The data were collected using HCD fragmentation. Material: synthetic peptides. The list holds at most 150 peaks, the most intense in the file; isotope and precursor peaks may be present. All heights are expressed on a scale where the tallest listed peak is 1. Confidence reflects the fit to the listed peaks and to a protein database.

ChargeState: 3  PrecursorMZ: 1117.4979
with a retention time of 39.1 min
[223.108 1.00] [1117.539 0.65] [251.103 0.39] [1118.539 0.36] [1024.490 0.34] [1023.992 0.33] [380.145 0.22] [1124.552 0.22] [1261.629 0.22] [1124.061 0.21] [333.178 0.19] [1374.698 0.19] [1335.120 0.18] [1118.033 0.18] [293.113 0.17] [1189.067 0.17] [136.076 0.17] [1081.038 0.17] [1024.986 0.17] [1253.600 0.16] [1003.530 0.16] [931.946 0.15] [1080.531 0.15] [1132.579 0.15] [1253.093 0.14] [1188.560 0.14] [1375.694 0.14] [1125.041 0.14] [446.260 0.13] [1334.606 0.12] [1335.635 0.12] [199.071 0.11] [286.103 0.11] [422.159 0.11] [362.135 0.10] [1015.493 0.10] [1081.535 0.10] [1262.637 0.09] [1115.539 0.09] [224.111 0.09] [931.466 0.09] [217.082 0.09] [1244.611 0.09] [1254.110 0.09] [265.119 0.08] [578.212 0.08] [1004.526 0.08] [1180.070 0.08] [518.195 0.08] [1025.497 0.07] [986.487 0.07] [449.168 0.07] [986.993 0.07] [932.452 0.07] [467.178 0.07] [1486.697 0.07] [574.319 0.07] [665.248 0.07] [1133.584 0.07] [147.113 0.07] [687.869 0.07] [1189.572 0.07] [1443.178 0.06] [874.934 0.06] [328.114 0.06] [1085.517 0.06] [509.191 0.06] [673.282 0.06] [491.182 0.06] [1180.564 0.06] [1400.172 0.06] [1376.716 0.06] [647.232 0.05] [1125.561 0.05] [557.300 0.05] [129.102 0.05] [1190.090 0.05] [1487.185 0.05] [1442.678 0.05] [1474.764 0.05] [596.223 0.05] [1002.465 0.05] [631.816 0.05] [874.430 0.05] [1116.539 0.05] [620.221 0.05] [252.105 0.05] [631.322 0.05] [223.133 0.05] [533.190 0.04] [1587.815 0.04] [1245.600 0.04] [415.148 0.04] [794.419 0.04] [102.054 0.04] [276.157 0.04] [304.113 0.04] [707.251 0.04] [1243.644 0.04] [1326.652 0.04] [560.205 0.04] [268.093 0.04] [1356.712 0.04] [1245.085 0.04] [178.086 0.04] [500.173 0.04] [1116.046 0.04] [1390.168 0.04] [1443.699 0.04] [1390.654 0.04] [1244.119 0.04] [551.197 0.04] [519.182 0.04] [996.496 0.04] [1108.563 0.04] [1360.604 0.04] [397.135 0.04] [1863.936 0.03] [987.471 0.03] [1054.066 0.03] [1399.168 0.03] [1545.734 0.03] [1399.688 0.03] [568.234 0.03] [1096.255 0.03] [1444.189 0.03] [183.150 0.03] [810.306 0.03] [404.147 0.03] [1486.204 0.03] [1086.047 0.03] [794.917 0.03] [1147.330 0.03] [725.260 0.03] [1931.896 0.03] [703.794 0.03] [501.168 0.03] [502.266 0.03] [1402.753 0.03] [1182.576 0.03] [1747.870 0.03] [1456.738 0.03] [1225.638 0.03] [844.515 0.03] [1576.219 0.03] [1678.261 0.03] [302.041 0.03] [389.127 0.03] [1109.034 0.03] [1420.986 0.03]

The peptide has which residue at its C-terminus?
It is lysine (K).

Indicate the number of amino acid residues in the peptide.
Length: 28 residues.

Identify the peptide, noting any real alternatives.
- SYESSEYEESLGQNC(+57.02)NVIEEC(+57.02)RIQLGEK, probability 0.99

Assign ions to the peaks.
147.11 y1, 276.16 y2, 333.18 y3, 446.26 y4, 574.32 y5, 1003.53 y8, 502.27 y8 2+, 1132.58 y9, 1261.63 y10, 631.32 y10 2+, 1374.70 y11, 687.87 y11 2+, 1587.82 y13, 794.42 y13 2+, 1747.87 y14, 874.43 y14 2+, 931.47 y15 2+, 1023.99 y17 2+, 1080.53 y18 2+, 1124.06 y19 2+, 1188.56 y20 2+, 1253.09 y21 2+, 1334.61 y22 2+, 1399.17 y23 2+, 1442.68 y24 2+, 1486.20 y25 2+, 251.10 b2, 380.15 b3, 467.18 b4, 129.10 y1-H2O, 557.30 y5-NH3, 1115.54 y9-NH3, 1244.61 y10-NH3, 1356.71 y11-H2O, 1456.74 y12-NH3, 986.49 y16-H2O 2+, 1015.49 y17-NH3 2+, 1180.07 y20-NH3 2+, 362.14 b3-H2O, 449.17 b4-H2O, 665.25 b6-H2O, 223.11 a2, 199.07 int(ES-H2O), 217.08 int(ES), 265.12 int(YE-CO), 286.10 int(ESS-H2O), 293.11 int(YE), 304.11 int(ESS), 389.13 int(NC(+57.02)N), 404.15 int(EYE-H2O), 422.16 int(EYE), 509.19 int(SEYE), 551.20 int(EYEE), 102.05 imm(E), 136.08 imm(Y), 224.11 a2 iso1, 252.11 b2 iso1, 794.92 y13 2+ iso1, 874.93 y14 2+ iso1, 986.99 y16-H2O 2+ iso1, 1004.53 y8 iso1, 1024.49 y17 2+ iso1, 1024.99 y17 2+ iso2, 1081.04 y18 2+ iso1, 1081.54 y18 2+ iso2, 1116.54 y9-NH3 iso1, 1133.58 y9 iso1, 1180.56 y20-NH3 2+ iso1, 1189.07 y20 2+ iso1, 1189.57 y20 2+ iso2, 1253.60 y21 2+ iso1, 1254.11 y21 2+ iso2, 1262.64 y10 iso1, 1375.69 y11 iso1, 1443.18 y24 2+ iso1, 1486.70 y25 2+ iso1